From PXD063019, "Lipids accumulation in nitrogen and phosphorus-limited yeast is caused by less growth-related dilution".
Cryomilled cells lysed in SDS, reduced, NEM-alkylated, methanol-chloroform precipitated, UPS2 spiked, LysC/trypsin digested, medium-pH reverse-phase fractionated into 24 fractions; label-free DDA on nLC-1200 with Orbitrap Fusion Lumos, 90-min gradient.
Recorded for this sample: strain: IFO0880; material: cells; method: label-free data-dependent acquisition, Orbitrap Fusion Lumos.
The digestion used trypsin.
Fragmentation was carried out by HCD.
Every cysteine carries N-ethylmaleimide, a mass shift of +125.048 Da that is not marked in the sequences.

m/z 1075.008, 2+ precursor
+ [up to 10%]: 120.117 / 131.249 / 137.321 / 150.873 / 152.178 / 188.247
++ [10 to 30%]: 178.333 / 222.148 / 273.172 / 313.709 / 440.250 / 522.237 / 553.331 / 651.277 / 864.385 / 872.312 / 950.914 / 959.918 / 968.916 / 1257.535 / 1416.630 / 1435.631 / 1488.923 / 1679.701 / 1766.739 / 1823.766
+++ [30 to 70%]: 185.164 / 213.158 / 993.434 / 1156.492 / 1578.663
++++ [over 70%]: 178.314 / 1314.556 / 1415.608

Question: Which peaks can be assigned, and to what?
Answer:
522.237	y4
651.277	y5 +E
864.385	y7 +NV
993.434	y8 +E
1156.492	y9 +Y
1257.535	y10 +T
1314.556	y11 +G
1415.608	y12 +T
1578.663	y13 +Y
1679.701	y14 +T
1766.739	y15 +S
1823.766	y16 +G
968.916	y17(2+) +L
213.158	b2 +VI
959.918	y17-H2O(2+)
553.331	b6-H2O
185.164	a2

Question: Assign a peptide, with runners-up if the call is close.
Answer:
- VILGSTYTGTYENVEEMSR	firm, 99%

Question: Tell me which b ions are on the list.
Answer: b2.

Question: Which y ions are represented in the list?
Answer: y4, y5, y7, y8, y9, y10, y11, y12, y13, y14, y15, y16 and y17.

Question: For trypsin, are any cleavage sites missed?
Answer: None present.